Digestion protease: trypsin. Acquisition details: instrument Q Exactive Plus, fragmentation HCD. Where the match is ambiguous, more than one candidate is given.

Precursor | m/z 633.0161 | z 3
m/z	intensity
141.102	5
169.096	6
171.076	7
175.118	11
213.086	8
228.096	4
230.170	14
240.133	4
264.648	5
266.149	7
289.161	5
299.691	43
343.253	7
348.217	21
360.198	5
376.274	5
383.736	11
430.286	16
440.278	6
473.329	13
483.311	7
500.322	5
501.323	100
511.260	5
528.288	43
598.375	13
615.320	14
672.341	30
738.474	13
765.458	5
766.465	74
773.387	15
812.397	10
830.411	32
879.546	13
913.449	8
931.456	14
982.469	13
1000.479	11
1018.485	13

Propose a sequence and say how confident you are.
(tmt)-LSAPPALSTGTGSPAAGGR, very high

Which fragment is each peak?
[(501.323, "b3"), (766.465, "b6"), (528.288, "y6"), (830.411, "y10"), (672.341, "y8"), (430.286, "b2"), (773.387, "y9"), (615.320, "y7"), (230.170, "cleaved tag"), (931.456, "y11"), (1018.485, "y12"), (473.329, "a3"), (738.474, "a6"), (598.375, "b4"), (879.546, "b7"), (175.118, "y1"), (1000.479, "y12-H2O"), (812.397, "y10-H2O"), (913.449, "y11-H2O"), (343.253, "b1"), (483.311, "b3-H2O"), (266.149, "internal APP"), (169.096, "internal AP"), (511.260, "y6-NH3"), (264.648, "y6++"), (360.198, "y4"), (141.102, "internal AP-CO"), (289.161, "y3"), (240.133, "internal PAA")]

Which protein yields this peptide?
Coronin (CORO1B, A0A8V0ZQD9), residues 438 to 456.

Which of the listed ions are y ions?
y1, y3, y4, y6, y7, y8, y9, y10, y11 and y12.

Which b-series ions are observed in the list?
b1, b2, b3, b4, b6 and b7.